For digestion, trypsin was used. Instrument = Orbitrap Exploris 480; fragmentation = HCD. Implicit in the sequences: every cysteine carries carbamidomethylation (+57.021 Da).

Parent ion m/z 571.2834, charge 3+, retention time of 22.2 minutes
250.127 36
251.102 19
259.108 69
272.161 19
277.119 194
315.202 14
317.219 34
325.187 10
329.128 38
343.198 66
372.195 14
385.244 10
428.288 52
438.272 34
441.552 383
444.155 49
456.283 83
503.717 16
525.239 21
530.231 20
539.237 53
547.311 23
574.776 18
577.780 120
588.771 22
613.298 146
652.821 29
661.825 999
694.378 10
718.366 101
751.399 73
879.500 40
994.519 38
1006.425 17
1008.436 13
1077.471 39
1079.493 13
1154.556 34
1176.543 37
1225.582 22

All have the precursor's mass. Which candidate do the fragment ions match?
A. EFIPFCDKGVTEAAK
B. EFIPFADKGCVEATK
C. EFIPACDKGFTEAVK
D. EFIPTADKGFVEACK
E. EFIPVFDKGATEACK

C fits best.

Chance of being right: 0.99
Interpreted peaks: 661.83 (y12²⁺); 441.55 (y12³⁺); 277.12 (b2); 613.30 (y11²⁺); 577.78 (y10²⁺); 718.37 (y13²⁺); 751.40 (y7); 259.11 (b2-H2O); 444.16 (internal PACD); 879.50 (y8); 329.13 (internal PAC); 994.52 (y9); 317.22 (y3); 1154.56 (y10); 652.82 (y12-H2O²⁺); 547.31 (y5); 1225.58 (y11); 372.20 (b3-H2O); 694.38 (y6)